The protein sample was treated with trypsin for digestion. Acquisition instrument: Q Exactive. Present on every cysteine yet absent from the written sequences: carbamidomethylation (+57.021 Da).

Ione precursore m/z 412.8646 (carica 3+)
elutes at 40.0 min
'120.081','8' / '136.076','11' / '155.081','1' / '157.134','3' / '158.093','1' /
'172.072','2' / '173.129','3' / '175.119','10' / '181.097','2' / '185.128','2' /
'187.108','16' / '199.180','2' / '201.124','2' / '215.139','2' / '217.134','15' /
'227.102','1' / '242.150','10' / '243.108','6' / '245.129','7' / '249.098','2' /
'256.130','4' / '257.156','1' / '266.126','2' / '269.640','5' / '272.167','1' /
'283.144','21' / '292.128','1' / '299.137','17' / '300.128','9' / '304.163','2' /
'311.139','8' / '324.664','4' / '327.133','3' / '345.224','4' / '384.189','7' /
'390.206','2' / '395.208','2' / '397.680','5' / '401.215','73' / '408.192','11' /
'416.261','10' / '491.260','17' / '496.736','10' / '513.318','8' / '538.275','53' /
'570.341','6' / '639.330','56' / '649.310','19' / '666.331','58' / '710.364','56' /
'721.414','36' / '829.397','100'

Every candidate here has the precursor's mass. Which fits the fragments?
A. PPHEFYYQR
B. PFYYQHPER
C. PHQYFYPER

B fits best. The b and y ion matches total 1 for A, 10 for B and 3 for C.

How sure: very strong
Identified fragments: imm F = 120.08, imm Y = 136.08, y1-NH3 = 158.09, y1 = 175.12, a2 = 217.13, internal-PE = 227.10, b2 = 245.13, internal-QH = 266.13, y4²⁺ = 269.64, internal-FY-CO = 283.14, internal-YQ = 292.13, internal-YY-CO = 299.14, y2 = 304.16, internal-FY = 311.14, y5-H2O²⁺ = 324.66, internal-YY = 327.13, y3-NH3 = 384.19, y3 = 401.22, b3 = 408.19, y7²⁺ = 496.74, y4 = 538.28, y5-NH3 = 649.31, y5 = 666.33, y6 = 829.40